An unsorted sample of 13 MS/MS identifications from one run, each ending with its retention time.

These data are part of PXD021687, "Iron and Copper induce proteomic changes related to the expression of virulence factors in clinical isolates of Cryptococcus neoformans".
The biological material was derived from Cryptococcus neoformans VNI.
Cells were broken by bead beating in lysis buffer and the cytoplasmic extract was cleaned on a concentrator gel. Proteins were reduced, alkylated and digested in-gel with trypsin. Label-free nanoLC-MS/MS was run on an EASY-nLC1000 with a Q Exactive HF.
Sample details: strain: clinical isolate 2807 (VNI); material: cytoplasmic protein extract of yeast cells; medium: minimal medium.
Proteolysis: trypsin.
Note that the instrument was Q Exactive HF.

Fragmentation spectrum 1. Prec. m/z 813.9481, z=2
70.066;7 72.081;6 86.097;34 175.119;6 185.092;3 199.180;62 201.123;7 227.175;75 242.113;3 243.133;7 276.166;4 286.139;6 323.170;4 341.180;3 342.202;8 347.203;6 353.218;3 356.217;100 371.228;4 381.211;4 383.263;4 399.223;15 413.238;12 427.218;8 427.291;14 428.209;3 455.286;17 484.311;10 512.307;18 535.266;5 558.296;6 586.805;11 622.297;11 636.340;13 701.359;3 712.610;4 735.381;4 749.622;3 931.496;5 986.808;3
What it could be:
1. LIEVGPSPVLSGMATR (prob. 99%)
Peak identities: 70.066 = imm P | 72.081 = imm V | 86.097 = imm L/I | 175.119 = y1 | 185.092 = int. PS | 199.180 = a2 | 201.123 = int. LS | 227.175 = b2 | 242.113 = int. GPS | 243.133 = int. IE | 276.166 = y2 | 286.139 = int. EVG | 341.180 = int. VGPS | 342.202 = int. IEV | 347.203 = y3 | 356.217 = b3 | 381.211 = int. PSPV | 399.223 = int. IEVG | 427.291 = a4 | 455.286 = b4 | 484.311 = a5 | 512.307 = b5 | 535.266 = y5 | 558.296 = y11^2+ | 586.805 = y12^2+ | 622.297 = y6 | 636.340 = y13^2+ | 735.381 = y7 | 931.496 = y9
tR = 94.3 min

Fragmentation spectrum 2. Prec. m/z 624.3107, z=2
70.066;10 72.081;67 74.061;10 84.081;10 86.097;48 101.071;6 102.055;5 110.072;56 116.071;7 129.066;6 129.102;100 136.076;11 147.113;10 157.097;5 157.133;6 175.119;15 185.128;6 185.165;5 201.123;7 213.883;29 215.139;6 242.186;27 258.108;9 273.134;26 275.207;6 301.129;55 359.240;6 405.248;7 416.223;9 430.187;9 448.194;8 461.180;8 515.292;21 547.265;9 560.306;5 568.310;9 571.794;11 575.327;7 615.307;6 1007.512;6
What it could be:
1. HYFVADVPGSR (prob. 99%)
Peak identities: 70.066 = imm P | 72.081 = imm V | 110.072 = imm H | 136.076 = imm Y | 175.119 = y1 | 273.134 = a2 | 301.129 = b2 | 416.223 = y4 | 430.187 = b3-18 | 448.194 = b3 | 515.292 = y5 | 547.265 = b4 | 615.307 = p-18^2+
tR = 52.3 min

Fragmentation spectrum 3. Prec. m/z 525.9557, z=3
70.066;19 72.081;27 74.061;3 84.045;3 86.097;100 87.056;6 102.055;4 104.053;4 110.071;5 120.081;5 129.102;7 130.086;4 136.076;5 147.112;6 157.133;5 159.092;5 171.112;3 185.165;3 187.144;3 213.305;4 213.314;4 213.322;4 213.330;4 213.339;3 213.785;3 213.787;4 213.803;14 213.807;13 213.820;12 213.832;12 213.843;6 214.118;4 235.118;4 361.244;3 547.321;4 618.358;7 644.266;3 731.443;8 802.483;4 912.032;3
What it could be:
1. LGGSMTNLALAWTLK (prob. 99%)
Peak identities: 74.061 = y1^2+ | 86.097 = imm L/I | 87.056 = imm N | 104.053 = imm M | 129.102 = y1-18 | 130.086 = y1-17 | 147.112 = y1 | 159.092 = imm W | 171.112 = b2 | 361.244 = y3 | 547.321 = y4 | 618.358 = y5 | 644.266 = b7-17 | 731.443 = y6 | 802.483 = y7
tR = 120.0 min

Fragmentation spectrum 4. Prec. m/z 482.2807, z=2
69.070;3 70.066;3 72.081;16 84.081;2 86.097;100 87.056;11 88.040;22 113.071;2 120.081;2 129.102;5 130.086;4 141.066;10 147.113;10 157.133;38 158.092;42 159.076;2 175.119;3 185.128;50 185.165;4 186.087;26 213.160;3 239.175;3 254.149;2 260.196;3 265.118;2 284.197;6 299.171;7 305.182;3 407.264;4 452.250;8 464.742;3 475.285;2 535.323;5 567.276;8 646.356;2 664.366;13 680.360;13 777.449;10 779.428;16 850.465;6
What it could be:
1. IAVLDFGTK (prob. 99%)
Peak identities: 72.081 = imm V | 84.081 = imm K-17 | 86.097 = imm L/I | 88.040 = imm D | 120.081 = imm F | 129.102 = y1-18 | 130.086 = y1-17 | 141.066 = int. GT-18 | 147.113 = y1 | 157.133 = a2 | 159.076 = int. GT | 185.128 = b2 | 185.165 = int. VL-28 | 213.160 = int. VL | 284.197 = b3 | 305.182 = y3 | 452.250 = y4 | 567.276 = y5 | 680.360 = y6 | 779.428 = y7 | 850.465 = y8
Apparently also in the isolation window: NALEQFLK/2 at m/z 481.77, with 186.087 = b2 | 260.196 = y2 | 299.171 = b3 | 407.264 = y3 | 535.323 = y4 | 664.366 = y5 | 777.449 = y6
tR = 80.5 min

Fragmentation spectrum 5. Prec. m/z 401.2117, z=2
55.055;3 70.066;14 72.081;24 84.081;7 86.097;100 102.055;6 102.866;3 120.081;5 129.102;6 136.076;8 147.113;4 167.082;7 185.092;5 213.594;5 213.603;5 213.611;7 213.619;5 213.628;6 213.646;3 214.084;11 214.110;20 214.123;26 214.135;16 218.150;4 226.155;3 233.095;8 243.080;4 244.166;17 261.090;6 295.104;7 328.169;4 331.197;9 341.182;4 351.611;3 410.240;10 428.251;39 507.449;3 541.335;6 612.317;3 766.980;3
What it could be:
1. EMIPSPK (prob. 98%)
Peak identities: 70.066 = imm P | 84.081 = imm K-17 | 86.097 = imm L/I | 102.055 = a1 | 129.102 = y1-18 | 147.113 = y1 | 167.082 = int. PS-18 | 185.092 = int. PS | 226.155 = y2-18 | 233.095 = a2 | 243.080 = b2-18 | 244.166 = y2 | 261.090 = b2 | 331.197 = y3 | 410.240 = y4-18 | 428.251 = y4 | 541.335 = y5
tR = 37.4 min

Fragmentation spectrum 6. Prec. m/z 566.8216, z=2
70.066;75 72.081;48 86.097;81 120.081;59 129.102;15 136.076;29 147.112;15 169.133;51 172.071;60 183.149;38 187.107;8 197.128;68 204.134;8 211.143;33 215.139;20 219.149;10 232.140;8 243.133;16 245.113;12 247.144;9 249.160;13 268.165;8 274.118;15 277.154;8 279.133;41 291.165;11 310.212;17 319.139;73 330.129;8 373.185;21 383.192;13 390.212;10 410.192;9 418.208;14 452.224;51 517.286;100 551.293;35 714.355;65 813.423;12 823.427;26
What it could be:
1. VPLGGTVFASGK (prob. 99%)
Peak identities: 70.066 = imm P | 72.081 = imm V | 86.097 = imm L/I | 120.081 = imm F | 129.102 = y1-18 | 147.112 = y1 | 169.133 = a2 | 183.149 = int. PL-28 | 187.107 = y2-17 | 197.128 = b2 | 204.134 = y2 | 211.143 = int. PL | 219.149 = int. VF-28 | 247.144 = int. VF | 268.165 = int. PLG | 291.165 = y3 | 310.212 = b3 | 517.286 = y11^2+ | 823.427 = y9
tR = 65.5 min

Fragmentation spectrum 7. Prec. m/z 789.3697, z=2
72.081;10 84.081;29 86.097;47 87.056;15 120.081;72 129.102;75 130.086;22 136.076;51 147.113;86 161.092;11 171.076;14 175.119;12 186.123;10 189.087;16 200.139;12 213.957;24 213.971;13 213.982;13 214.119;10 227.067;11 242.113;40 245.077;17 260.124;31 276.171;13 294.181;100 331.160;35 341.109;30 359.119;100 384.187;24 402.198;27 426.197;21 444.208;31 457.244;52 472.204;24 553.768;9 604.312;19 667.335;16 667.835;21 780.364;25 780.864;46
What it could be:
1. EDNIKDC(cam)VFYFK (prob. 99%)
Peak identities: 72.081 = imm V | 84.081 = imm K-17 | 86.097 = imm L/I | 87.056 = imm N | 120.081 = imm F | 129.102 = y1-18 | 130.086 = y1-17 | 136.076 = imm Y | 147.113 = y1 | 227.067 = b2-18 | 245.077 = b2 | 276.171 = y2-18 | 294.181 = y2 | 341.109 = b3-18 | 359.119 = b3 | 444.208 = a4 | 457.244 = y3 | 472.204 = b4 | 553.768 = y8^2+ | 604.312 = y4 | 667.335 = y10^2+ | 667.835 = y10^2+ iso1 | 780.364 = p-18^2+ | 780.864 = p-18^2+ iso1
tR = 77.1 min

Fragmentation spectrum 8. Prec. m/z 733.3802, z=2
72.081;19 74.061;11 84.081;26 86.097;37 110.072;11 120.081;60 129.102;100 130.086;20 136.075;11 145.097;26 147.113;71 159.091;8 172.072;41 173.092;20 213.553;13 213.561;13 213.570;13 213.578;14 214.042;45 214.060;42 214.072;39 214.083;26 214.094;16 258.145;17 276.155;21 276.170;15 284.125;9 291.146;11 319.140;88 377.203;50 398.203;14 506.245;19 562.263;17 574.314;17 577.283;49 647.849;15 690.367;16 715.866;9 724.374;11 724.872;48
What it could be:
1. NGFKDTLIAETEK (prob. 99%)
Peak identities: 74.061 = imm T | 84.081 = imm K-17 | 86.097 = imm L/I | 120.081 = imm F | 129.102 = y1-18 | 130.086 = y1-17 | 147.113 = y1 | 172.072 = b2 | 258.145 = y2-18 | 276.155 = y2 | 276.170 = int. FK | 291.146 = a3 | 319.140 = b3 | 377.203 = y3 | 506.245 = y4 | 562.263 = b5 | 574.314 = y10^2+ | 577.283 = y5 | 647.849 = y11^2+ | 690.367 = y6 | 724.374 = p-18^2+ | 724.872 = p-17^2+
tR = 58.7 min

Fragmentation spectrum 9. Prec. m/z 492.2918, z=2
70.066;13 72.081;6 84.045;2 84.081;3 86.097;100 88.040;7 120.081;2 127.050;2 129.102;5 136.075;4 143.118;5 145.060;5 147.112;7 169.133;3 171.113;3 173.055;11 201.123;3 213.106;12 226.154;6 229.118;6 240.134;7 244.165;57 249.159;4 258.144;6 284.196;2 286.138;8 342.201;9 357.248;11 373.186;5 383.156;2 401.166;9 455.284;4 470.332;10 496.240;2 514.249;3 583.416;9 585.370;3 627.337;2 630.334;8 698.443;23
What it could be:
1. DGLDILLPK (prob. 99%)
Peak identities: 70.066 = imm P | 84.081 = imm K-17 | 86.097 = imm L/I | 88.040 = a1 | 129.102 = y1-18 | 143.118 = int. GL-28 | 145.060 = a2 | 147.112 = y1 | 171.113 = int. GL | 173.055 = b2 | 201.123 = int. LD-28 | 226.154 = y2-18 | 229.118 = int. LD | 244.165 = y2 | 258.144 = a3 | 286.138 = b3 | 342.201 = int. LDI | 357.248 = y3 | 383.156 = b4-18 | 401.166 = b4 | 455.284 = int. LDIL | 470.332 = y4 | 496.240 = b5-18 | 514.249 = b5 | 583.416 = y5 | 627.337 = b6 | 698.443 = y6
tR = 105.4 min

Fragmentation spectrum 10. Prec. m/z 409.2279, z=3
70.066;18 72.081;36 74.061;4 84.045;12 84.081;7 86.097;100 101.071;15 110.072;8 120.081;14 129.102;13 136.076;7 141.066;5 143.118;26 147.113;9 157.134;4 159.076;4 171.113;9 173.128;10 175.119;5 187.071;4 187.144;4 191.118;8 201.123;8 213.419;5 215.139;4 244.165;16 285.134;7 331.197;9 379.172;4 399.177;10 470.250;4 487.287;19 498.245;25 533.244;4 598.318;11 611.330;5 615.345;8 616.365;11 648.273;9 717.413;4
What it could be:
1. FHNVLQGVSPK (prob. 99%)
Peak identities: 70.066 = imm P | 72.081 = imm V | 74.061 = y1^2+ | 84.045 = imm Q-17 | 84.081 = imm K-17 | 86.097 = imm L/I | 101.071 = imm Q | 110.072 = imm H | 120.081 = imm F | 129.102 = y1-18 | 147.113 = y1 | 244.165 = y2 | 285.134 = b2 | 331.197 = y3 | 399.177 = b3 | 470.250 = a4 | 487.287 = y5 | 498.245 = b4 | 598.318 = y6-17 | 611.330 = b5 | 615.345 = y6
tR = 48.5 min

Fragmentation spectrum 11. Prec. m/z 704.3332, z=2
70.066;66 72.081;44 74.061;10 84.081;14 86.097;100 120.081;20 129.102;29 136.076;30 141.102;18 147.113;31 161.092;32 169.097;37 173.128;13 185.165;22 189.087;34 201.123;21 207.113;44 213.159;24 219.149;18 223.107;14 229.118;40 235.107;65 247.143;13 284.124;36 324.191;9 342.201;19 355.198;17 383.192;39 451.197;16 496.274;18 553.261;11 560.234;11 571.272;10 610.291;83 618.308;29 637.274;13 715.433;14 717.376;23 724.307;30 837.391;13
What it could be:
1. TSPADVISWSGC(cam)K (prob. 99%)
Peak identities: 70.066 = imm P | 72.081 = imm V | 74.061 = a1 | 84.081 = imm K-17 | 86.097 = imm L/I | 129.102 = y1-18 | 141.102 = int. PA-28 | 147.113 = y1 | 161.092 = a2 | 169.097 = int. PA | 173.128 = int. IS-28 | 185.165 = int. VI-28 | 189.087 = b2 | 201.123 = int. IS | 213.159 = int. VI | 284.124 = int. PAD | 383.192 = int. PADV | 451.197 = y4 | 496.274 = int. PADVI | 553.261 = b6-18 | 571.272 = b6 | 610.291 = y11^2+ | 637.274 = y5 | 724.307 = y6 | 837.391 = y7
tR = 79.5 min

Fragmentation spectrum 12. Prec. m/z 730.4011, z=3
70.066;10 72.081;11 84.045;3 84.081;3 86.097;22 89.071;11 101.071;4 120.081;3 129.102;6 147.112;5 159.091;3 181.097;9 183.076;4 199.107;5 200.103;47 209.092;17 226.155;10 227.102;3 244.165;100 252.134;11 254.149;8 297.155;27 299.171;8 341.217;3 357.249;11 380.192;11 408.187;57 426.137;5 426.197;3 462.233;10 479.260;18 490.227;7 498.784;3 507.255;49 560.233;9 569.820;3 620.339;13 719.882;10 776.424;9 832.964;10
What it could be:
1. EPAQVLINWAAHQGFAVIPK (prob. 99%)
Peak identities: 70.066 = imm P | 72.081 = imm V | 84.045 = imm E-18 | 84.081 = imm K-17 | 86.097 = imm L/I | 101.071 = imm Q | 120.081 = imm F | 129.102 = y1-18 | 147.112 = y1 | 159.091 = imm W | 199.107 = a2 | 200.103 = int. AQ | 209.092 = b2-18 | 226.155 = y2-18 | 227.102 = b2 | 244.165 = y2 | 297.155 = int. PAQ | 299.171 = int. AQV | 341.217 = int. QVL | 357.249 = y3 | 408.187 = b4-18 | 426.197 = b4 | 498.784 = y9^2+ | 507.255 = b5-18 | 569.820 = y11^2+ | 620.339 = b6-18 | 719.882 = y13^2+ | 776.424 = y14^2+ | 832.964 = y15^2+
tR = 167.1 min

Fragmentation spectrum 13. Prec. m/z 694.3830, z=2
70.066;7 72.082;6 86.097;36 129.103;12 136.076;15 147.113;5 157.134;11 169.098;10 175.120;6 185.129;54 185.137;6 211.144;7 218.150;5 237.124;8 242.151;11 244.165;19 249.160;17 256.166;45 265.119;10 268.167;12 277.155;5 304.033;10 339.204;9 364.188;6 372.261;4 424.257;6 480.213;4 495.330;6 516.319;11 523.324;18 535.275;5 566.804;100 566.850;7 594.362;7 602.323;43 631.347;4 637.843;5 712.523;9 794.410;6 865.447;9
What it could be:
1. LAAPAVAYDGSKPK (prob. 99%)
Peak identities: 70.066 = imm P | 72.082 = imm V | 86.097 = imm L/I | 129.103 = y1-18 | 136.076 = imm Y | 147.113 = y1 | 157.134 = a2 | 169.098 = int. AP | 185.129 = b2 | 242.151 = int. AVA | 244.165 = y2 | 256.166 = b3 | 268.167 = int. PAV | 339.204 = int. APAV | 372.261 = y3 | 424.257 = b5 | 495.330 = a6 | 516.319 = y5 | 523.324 = b6 | 566.804 = y11^2+ | 594.362 = b7 | 602.323 = y12^2+ | 631.347 = y6 | 637.843 = y13^2+ | 794.410 = y7 | 865.447 = y8
tR = 41.3 min